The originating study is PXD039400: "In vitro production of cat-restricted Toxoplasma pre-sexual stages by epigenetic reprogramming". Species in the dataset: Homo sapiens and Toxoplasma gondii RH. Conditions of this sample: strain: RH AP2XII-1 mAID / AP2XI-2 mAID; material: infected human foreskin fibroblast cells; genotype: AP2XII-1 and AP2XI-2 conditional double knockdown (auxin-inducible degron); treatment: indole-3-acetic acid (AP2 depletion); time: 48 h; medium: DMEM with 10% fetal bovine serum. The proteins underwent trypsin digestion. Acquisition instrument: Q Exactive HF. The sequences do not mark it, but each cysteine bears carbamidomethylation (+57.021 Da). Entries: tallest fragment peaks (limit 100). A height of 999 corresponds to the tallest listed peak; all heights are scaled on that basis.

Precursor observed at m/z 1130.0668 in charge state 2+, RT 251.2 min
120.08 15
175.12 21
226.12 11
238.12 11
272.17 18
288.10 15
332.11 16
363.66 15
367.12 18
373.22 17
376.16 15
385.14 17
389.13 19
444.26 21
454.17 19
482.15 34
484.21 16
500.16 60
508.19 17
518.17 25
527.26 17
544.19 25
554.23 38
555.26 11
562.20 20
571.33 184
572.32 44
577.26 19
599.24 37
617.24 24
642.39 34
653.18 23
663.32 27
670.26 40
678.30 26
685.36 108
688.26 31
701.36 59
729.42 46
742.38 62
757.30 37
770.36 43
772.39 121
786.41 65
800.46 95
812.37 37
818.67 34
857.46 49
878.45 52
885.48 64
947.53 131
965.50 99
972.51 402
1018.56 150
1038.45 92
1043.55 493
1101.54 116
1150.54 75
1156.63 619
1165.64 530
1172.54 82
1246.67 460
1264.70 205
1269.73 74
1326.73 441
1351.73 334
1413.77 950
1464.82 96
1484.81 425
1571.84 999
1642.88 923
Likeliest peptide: EGSEDVASASGLLASLAEGAATPR (prob. 99%)
Mods: none
Monoisotopic mass: 2258.1026 Da
Error: +7.3 ppm
Bonds covered: 18 of 23
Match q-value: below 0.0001
From protein: Transducin beta-like protein 1 (TgTBL1) (BN1205_093270, B6KA05)
Observed mass: 2258.119 Da
Order not fixed by the main ion series: E1-D5, G19-A20
Fragment annotation: 1571.84 y17 | 1413.77 y15 | 1642.88 y18 | 1156.63 y12 | 1043.55 y11 | 1326.73 y14 | 1484.81 y16 | 972.51 y10 | 772.39 y8 | 1269.73 y13 | 885.48 y9 | 500.16 b5-H2O | 701.36 y7 | 572.32 y6 | 670.26 b7-H2O | 599.24 b6-H2O | 757.30 b8-H2O | 518.17 b5 | 617.24 b6 | 444.26 y4 | 175.12 y1 | 389.13 int. GSED | 272.17 y2 | 385.14 b4-H2O | 373.22 y3 | 332.11 int. SED